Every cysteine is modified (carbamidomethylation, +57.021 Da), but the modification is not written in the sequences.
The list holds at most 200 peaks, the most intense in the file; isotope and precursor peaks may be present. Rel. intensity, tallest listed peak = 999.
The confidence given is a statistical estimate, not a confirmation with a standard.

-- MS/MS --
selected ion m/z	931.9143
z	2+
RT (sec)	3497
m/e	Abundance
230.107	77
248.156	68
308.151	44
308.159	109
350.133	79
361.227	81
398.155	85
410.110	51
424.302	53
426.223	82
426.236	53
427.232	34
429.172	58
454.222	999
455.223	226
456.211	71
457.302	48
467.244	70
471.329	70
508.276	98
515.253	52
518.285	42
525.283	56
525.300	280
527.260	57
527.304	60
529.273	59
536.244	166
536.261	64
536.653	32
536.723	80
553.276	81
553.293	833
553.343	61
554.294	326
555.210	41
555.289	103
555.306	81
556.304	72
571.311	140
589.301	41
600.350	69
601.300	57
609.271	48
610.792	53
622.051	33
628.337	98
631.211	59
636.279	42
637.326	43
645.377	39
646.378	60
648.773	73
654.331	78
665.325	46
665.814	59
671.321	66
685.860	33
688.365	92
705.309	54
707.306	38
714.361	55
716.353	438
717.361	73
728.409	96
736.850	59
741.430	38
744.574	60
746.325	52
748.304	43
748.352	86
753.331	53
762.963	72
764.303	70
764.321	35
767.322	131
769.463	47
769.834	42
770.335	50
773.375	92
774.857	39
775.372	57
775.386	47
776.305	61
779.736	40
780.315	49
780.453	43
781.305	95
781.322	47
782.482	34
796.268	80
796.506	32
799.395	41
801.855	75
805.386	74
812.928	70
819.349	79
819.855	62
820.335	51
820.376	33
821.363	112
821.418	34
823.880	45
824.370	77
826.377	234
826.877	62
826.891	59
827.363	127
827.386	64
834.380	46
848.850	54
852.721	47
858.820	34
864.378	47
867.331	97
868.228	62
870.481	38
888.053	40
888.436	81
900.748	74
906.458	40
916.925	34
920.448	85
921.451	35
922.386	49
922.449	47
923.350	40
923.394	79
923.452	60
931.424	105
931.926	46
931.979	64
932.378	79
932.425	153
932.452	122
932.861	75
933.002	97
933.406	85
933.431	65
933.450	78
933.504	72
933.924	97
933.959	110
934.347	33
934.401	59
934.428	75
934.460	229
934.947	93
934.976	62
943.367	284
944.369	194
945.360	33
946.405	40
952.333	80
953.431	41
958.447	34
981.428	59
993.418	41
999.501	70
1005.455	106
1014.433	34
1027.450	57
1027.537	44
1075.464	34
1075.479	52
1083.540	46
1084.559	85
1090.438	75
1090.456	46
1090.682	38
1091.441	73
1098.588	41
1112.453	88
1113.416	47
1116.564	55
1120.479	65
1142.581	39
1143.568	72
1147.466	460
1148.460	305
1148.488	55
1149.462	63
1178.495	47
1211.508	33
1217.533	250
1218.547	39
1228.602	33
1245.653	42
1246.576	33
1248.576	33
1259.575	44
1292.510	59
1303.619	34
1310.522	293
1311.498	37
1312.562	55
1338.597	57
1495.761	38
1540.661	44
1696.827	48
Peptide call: (-17.03)-QITQVYGFYDECQTK [0.99]
Matched intensity: 35%; Bond coverage: 8 of 14; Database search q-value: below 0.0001; Observed mass: 1861.814 Da; Stretches of unproven order: Q1-Q4, D10-E11, C12-Q13, T14-K15
What each peak is:
y2: 248.156
b3-H2O: 308.159
b4: 454.222
b4 iso1: 455.223
a5: 525.300
y4: 536.244
b5-NH3: 536.261
y8-H2O²⁺: 536.723
b5: 553.293
b5 iso1: 554.294
y11²⁺: 705.309
b6: 716.353
b6 iso1: 717.361
b7: 773.375
y6: 780.315
y6 iso1: 781.322
b8: 920.448
b8 iso1: 921.451
p-NH3²⁺: 923.394
y7: 943.367
y7 iso1: 944.369
y8: 1090.438
y8 iso1: 1091.441
y9: 1147.466
y9 iso1: 1148.460
y9 iso2: 1149.462
y10-H2O: 1292.510
y10: 1310.522

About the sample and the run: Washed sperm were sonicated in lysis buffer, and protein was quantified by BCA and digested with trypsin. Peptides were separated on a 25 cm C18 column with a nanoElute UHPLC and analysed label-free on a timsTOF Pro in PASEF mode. Proteolytic enzyme: trypsin. Instrument used: timsTOF Pro.